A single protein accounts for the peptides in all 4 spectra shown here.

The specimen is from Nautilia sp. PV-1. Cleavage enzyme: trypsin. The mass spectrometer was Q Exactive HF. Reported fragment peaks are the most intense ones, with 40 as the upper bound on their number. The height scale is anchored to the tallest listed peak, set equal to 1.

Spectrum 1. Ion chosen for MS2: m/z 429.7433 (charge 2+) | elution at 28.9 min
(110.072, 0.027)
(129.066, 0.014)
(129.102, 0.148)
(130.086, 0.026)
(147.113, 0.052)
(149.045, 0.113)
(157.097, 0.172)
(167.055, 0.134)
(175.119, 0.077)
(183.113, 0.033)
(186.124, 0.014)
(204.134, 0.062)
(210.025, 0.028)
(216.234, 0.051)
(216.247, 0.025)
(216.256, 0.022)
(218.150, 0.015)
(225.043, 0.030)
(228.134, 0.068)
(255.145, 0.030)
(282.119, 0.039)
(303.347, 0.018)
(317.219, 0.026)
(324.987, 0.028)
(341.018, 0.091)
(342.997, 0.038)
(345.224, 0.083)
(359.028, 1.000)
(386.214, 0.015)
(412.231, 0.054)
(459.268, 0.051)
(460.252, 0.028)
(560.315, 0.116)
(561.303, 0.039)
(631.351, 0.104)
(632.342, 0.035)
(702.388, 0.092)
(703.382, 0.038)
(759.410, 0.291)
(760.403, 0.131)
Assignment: VGAATNAVR
Confidence: high, 99%
Ions assigned:
(110.072, 0.027) = ?
(129.066, 0.014) = ?
(129.102, 0.148) = a2
(130.086, 0.026) = ?
(147.113, 0.052) = ?
(149.045, 0.113) = ?
(157.097, 0.172) = b2
(167.055, 0.134) = ?
(175.119, 0.077) = y1
(183.113, 0.033) = ?
(186.124, 0.014) = ?
(204.134, 0.062) = ?
(210.025, 0.028) = ?
(216.234, 0.051) = ?
(216.247, 0.025) = ?
(216.256, 0.022) = ?
(218.150, 0.015) = ?
(225.043, 0.030) = ?
(228.134, 0.068) = b3
(255.145, 0.030) = ?
(282.119, 0.039) = ?
(303.347, 0.018) = ?
(317.219, 0.026) = ?
(324.987, 0.028) = ?
(341.018, 0.091) = ?
(342.997, 0.038) = ?
(345.224, 0.083) = y3
(359.028, 1.000) = ?
(386.214, 0.015) = ?
(412.231, 0.054) = ?
(459.268, 0.051) = y4
(460.252, 0.028) = ?
(560.315, 0.116) = y5
(561.303, 0.039) = ?
(631.351, 0.104) = y6
(632.342, 0.035) = ?
(702.388, 0.092) = y7
(703.382, 0.038) = ?
(759.410, 0.291) = y8
(760.403, 0.131) = ?

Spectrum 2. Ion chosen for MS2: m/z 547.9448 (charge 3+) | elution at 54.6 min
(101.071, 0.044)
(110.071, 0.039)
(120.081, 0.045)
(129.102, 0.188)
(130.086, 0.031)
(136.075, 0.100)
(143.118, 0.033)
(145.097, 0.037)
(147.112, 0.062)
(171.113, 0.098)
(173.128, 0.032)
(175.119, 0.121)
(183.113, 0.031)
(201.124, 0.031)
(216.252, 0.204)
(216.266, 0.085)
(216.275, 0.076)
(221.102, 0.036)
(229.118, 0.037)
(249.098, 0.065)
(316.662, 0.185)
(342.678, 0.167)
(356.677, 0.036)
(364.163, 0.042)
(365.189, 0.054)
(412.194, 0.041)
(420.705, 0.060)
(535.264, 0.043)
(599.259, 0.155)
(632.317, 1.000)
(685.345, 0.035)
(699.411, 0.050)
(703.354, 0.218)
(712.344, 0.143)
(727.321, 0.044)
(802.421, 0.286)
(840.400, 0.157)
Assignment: IM[Oxidation]HSNIQVAPTC[Carbamidomethyl]VR
Confidence: high, 99%
Ions assigned:
(101.071, 0.044) = imm. Q
(110.071, 0.039) = imm. H
(120.081, 0.045) = ?
(129.102, 0.188) = ?
(130.086, 0.031) = ?
(136.075, 0.100) = ?
(143.118, 0.033) = int. VA-CO
(145.097, 0.037) = ?
(147.112, 0.062) = ?
(171.113, 0.098) = int. VA
(173.128, 0.032) = ?
(175.119, 0.121) = y1
(183.113, 0.031) = ?
(201.124, 0.031) = ?
(216.252, 0.204) = ?
(216.266, 0.085) = ?
(216.275, 0.076) = ?
(221.102, 0.036) = ?
(229.118, 0.037) = ?
(249.098, 0.065) = ?
(316.662, 0.185) = y5 2+
(342.678, 0.167) = ?
(356.677, 0.036) = b6 2+
(364.163, 0.042) = ?
(365.189, 0.054) = ?
(412.194, 0.041) = b7-NH3 2+
(420.705, 0.060) = b7 2+
(535.264, 0.043) = y4
(599.259, 0.155) = b5
(632.317, 1.000) = y5
(685.345, 0.035) = y6-H2O
(699.411, 0.050) = ?
(703.354, 0.218) = y6
(712.344, 0.143) = b6
(727.321, 0.044) = ?
(802.421, 0.286) = y7
(840.400, 0.157) = b7

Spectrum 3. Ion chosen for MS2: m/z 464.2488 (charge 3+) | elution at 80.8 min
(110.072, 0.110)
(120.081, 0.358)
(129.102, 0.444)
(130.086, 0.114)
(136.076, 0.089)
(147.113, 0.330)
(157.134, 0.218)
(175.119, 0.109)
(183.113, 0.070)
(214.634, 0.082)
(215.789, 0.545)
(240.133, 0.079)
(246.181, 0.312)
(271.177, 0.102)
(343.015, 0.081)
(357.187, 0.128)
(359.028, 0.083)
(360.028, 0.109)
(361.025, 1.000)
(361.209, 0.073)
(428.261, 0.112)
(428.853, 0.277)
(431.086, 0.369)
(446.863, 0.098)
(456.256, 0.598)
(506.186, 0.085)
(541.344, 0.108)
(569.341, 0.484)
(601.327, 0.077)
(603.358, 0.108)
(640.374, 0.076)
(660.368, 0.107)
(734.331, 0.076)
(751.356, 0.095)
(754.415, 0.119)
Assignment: AREVLANFEDVK
Confidence: high, 99%
Ions assigned:
(110.072, 0.110) = ?
(120.081, 0.358) = imm. F
(129.102, 0.444) = y1-H2O
(130.086, 0.114) = y1-NH3
(136.076, 0.089) = ?
(147.113, 0.330) = y1
(157.134, 0.218) = ?
(175.119, 0.109) = ?
(183.113, 0.070) = ?
(214.634, 0.082) = ?
(215.789, 0.545) = ?
(240.133, 0.079) = ?
(246.181, 0.312) = y2
(271.177, 0.102) = ?
(343.015, 0.081) = ?
(357.187, 0.128) = b3
(359.028, 0.083) = ?
(360.028, 0.109) = ?
(361.025, 1.000) = ?
(361.209, 0.073) = y3
(428.261, 0.112) = a4
(428.853, 0.277) = ?
(431.086, 0.369) = ?
(446.863, 0.098) = ?
(456.256, 0.598) = b4
(506.186, 0.085) = int. NFED
(541.344, 0.108) = a5
(569.341, 0.484) = b5
(601.327, 0.077) = ?
(603.358, 0.108) = ?
(640.374, 0.076) = b6
(660.368, 0.107) = ?
(734.331, 0.076) = y6-NH3
(751.356, 0.095) = y6
(754.415, 0.119) = b7

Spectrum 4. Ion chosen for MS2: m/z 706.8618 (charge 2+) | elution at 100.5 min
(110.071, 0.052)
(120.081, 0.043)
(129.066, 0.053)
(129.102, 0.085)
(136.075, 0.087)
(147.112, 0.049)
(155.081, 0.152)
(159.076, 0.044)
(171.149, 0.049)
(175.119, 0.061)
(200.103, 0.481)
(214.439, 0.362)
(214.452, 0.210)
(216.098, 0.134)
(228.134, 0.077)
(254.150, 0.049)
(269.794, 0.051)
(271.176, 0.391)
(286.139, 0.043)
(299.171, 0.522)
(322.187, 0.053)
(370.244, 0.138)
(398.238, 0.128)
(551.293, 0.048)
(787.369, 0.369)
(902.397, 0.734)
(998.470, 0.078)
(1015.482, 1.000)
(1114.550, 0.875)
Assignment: AGAVVIDNTSYFR
Confidence: high, 99%
Ions assigned:
(110.071, 0.052) = ?
(120.081, 0.043) = imm. F
(129.066, 0.053) = b2
(129.102, 0.085) = ?
(136.075, 0.087) = imm. Y
(147.112, 0.049) = ?
(155.081, 0.152) = ?
(159.076, 0.044) = ?
(171.149, 0.049) = ?
(175.119, 0.061) = y1
(200.103, 0.481) = b3
(214.439, 0.362) = ?
(214.452, 0.210) = ?
(216.098, 0.134) = int. NT
(228.134, 0.077) = int. GAV
(254.150, 0.049) = ?
(269.794, 0.051) = ?
(271.176, 0.391) = a4
(286.139, 0.043) = ?
(299.171, 0.522) = b4
(322.187, 0.053) = y2
(370.244, 0.138) = a5
(398.238, 0.128) = b5
(551.293, 0.048) = ?
(787.369, 0.369) = y6
(902.397, 0.734) = y7
(998.470, 0.078) = ?
(1015.482, 1.000) = y8
(1114.550, 0.875) = y9

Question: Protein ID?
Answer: Aspartate-semialdehyde dehydrogenase (asd, B9L8X2, Nautilia profundicola).

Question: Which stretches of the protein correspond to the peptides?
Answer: AGAVVIDNTSYFR (88-100), IMHSNIQVAPTCVR (227-240), AREVLANFEDVK (264-275), VGAATNAVR (323-331).

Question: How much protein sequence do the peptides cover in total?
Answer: Of 343 residues, they cover 48 (14%).